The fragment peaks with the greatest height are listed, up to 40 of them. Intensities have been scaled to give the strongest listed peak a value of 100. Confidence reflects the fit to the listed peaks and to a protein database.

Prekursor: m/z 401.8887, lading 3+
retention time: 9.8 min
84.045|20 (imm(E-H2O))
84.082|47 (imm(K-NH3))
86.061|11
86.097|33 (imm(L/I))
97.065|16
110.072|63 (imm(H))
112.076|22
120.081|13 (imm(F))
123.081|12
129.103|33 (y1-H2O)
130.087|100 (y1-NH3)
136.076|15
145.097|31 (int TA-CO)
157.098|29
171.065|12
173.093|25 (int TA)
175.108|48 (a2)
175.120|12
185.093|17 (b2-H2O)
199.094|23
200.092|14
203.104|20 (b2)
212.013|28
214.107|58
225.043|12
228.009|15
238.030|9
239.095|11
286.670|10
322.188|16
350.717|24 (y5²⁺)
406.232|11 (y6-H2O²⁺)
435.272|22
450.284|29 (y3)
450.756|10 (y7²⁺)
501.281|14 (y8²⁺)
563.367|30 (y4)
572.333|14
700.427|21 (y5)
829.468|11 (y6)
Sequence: TTTAEHLFRK (secure)
PTMs: none
Molecular formula: C53H86N16O16
Calculated monoisotopic mass: 1202.6408 Da
Cleavages seen: 6 of 9
Species: Nitrospira moscoviensis

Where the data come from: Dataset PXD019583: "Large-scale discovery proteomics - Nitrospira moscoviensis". The sample is from Nitrospira moscoviensis. Sample details: strain: M-1; genome: NZ_CP011801.1; material: cells; medium: NOB mineral salts medium with nitrite; setting: membrane bioreactor, steady state; extract: membrane protein fraction (DDM solubilised). Protein cleavage by trypsin. Instrument for these spectra: Q Exactive.